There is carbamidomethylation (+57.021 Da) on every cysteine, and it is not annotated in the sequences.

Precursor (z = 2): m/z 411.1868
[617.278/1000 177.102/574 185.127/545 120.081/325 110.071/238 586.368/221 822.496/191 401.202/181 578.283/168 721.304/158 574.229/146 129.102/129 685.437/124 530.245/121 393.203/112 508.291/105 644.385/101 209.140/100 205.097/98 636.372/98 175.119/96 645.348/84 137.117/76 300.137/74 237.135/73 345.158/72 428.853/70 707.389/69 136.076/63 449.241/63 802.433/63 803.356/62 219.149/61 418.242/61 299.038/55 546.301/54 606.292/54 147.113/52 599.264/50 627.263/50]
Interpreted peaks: 185.127: y1 +R[Label:13C(6)15N(4)] | 401.202: y3 +SE | 530.245: y4 +E | 617.278: y5 +S | 205.097: b2 +GF | 599.264: y5-H2O | 300.137: y5-H2O++ | 177.102: a2 | 120.081: F immonium
Proposed sequence: GFSESER[Label:13C(6)15N(4)], high, 98%
PTMs: a heavy SILAC label on R7
Chemical formula: C27[13C]6H50N6[15N]4O14
Bond coverage: 4 of 6
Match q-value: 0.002
Protein: eIF5-mimic protein 2 (BZW1, Q7L1Q6)
Position in protein: 141-147
Species: Homo sapiens
Neutral mass: 820.359 Da
Stretches of unproven order: G1-F2, S5-E6

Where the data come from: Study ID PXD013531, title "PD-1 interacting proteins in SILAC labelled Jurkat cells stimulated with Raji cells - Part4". The sample derives from Homo sapiens. Sample details: strain: Jurkat T cells with heavy-labelled Raji B cells; material: PD-1-OST affinity-purified complexes from cell lysate; extract: Strep-Tactin affinity purification. Peptides were generated by digestion with trypsin. Measurements were performed with Orbitrap Fusion Lumos as the instrument. Fragment m/z values are singly charged equivalents where a charge could be assigned, and as recorded otherwise.